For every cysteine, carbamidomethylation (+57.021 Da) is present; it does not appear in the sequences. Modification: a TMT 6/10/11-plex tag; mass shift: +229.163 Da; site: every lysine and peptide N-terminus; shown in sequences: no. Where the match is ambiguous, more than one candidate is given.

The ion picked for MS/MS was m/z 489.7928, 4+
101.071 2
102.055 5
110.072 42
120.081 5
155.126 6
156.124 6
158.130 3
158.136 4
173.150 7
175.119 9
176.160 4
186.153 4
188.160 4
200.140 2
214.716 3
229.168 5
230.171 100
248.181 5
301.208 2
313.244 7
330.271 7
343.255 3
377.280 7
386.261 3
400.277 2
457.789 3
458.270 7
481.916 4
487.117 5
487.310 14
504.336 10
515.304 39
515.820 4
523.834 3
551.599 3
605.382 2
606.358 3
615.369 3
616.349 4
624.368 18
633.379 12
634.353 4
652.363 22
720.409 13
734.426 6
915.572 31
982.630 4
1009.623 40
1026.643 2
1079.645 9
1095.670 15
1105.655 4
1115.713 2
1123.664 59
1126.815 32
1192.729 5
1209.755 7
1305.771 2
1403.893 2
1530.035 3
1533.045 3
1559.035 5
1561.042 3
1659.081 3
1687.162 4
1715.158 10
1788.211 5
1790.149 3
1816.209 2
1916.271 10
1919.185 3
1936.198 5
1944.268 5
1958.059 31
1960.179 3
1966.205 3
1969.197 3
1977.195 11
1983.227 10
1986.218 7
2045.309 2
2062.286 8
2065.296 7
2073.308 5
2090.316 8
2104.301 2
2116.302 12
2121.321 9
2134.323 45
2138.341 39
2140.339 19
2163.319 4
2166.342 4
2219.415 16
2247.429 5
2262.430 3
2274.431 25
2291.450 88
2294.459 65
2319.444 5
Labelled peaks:
mz,ion
504.336,y2+
633.379,y3+
720.409,y4+
343.255,b1+
400.277,b2+
515.304,b3+
652.363,b4+
1009.623,b5+
1123.664,b6+
615.369,y3-H2O+
616.349,y3-NH3+
634.353,b4-H2O+
1105.655,b6-H2O+
1305.771,b8-H2O+
487.310,a3+
624.368,a4+
1095.670,a6+
101.071,imm(Q)
102.055,imm(E)
110.072,imm(H)
230.171,intact tag
What it could be:
- IGDHKNISEQK, firm
Formula: C77[13C]12H149N20[15N]3O25
Theoretical neutral mass: 1955.1409 Da
Mass error: +0.6 ppm
Share of listed intensity explained: 36%
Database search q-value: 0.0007
From protein: Protein moonraker (KIAA0753, Q2KHM9)
Protein positions: 204-214
Protein's organism: Homo sapiens
Observed mass: 1955.142 Da
Order taken from the database: Q10-K11

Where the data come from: The sample is from Homo sapiens. Recorded for this sample: strain: iPSC line with NKX2-1 GFP and SFTPC tdTomato reporters; material: iPSC-derived alveolar epithelial type 2 cells; genotype: doxycycline-inducible KRAS G12D in AAVS1; extract: whole proteome; tmt mix: doxycycline vs vehicle. The digestion used trypsin. Source instrument: Q Exactive HF-X. Fragment m/z values are singly charged equivalents where a charge could be assigned, and as recorded otherwise.